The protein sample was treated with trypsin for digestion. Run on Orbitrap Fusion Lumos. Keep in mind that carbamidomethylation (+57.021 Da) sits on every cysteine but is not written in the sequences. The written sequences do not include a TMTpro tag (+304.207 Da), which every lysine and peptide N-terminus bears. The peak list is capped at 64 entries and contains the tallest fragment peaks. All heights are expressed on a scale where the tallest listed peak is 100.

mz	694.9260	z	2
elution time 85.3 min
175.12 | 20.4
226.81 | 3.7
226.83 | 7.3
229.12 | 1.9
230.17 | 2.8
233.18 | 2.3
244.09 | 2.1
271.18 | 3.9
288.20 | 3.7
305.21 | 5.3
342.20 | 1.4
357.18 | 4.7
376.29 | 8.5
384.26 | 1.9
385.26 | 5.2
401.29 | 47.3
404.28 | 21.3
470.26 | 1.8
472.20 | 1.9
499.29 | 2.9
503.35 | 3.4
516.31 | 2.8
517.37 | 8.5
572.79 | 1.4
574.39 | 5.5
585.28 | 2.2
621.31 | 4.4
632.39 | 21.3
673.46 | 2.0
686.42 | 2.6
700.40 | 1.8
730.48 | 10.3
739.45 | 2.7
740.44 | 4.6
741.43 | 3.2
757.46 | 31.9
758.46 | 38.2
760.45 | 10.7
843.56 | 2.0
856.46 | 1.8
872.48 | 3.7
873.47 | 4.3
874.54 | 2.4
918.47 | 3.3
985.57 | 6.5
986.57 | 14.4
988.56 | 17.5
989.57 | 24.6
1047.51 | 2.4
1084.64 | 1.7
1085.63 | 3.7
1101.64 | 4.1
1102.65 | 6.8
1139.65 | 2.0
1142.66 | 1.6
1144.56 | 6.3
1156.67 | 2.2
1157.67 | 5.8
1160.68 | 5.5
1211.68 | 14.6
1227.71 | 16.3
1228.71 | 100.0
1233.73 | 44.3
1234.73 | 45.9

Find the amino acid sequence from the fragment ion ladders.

With m/z 694.9260 and charge 2+, the precursor has a neutral mass of 1387.837 Da.

Start at 19.018 (water plus a proton) and follow the y series from the C-terminus:
y1 175.12: +156.10 = R
y2 288.20: +113.08 = L/I
y3 401.29: +113.09 = L/I
y4 516.31: +115.02 = D
y6 757.46: +241.15 = possibly L/I + Q (order not shown)
y7 872.48: +115.02 = D
y8 985.57: +113.09 = L/I
MH+ minus the last y ion: 403.27 = V with the terminal +304.21

b-ion series, N-terminus onward, starting at 1.007 (a proton):
b1 404.28: +403.27 = V with the terminal +304.21
b2 517.37: +113.09 = L/I
b3 632.39: +115.02 = D
b4 760.45: +128.06 = Q
b6 988.56: +228.11 = possibly D + L/I, or E + V, or M + P (order not shown)
b7 1101.64: +113.08 = L/I
The gap from the last b ion to the whole peptide (MH+, less water) is 269.19, which corresponds to possibly L/I + R (order not shown)

From b 760.45, y 516.31 and the neutral mass: 113.09 = L/I

The peptide comes out as VLDQLDLLR, calculated mass 1387.836 Da. Telling L from I takes more than these masses.

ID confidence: 0.99
Peak assignments:
- y(1), 175.12
- y(2), 288.20
- y(3), 401.29
- y(4), 516.31
- y(6), 757.46
- y(7), 872.48
- y(8), 985.57
- b(1), 404.28
- b(2), 517.37
- b(3), 632.39
- b(4), 760.45
- b(6), 988.56
- b(7), 1101.64
- y(2)-NH3, 271.18
- y(3)-NH3, 384.26
- y(4)-NH3, 499.29
- y(6)-H2O, 739.45
- a(1), 376.29
- internal LDL, 342.20
- internal LDQ, 357.18
- internal LDQL, 470.26
- internal DQLD, 472.20
- cleaved tag, 305.21
Another precursor seems to contribute: VVAVGLPPESMSLDIPR, 3+, precursor 695.39. Ions: y(3) 385.26, b(2) 503.35, b(3) 574.39, b(4) 673.46, y(6) 700.40, b(5) 730.48, b(6) 843.56, y(8) 918.47, y(9) 1047.51, y(10) 1144.56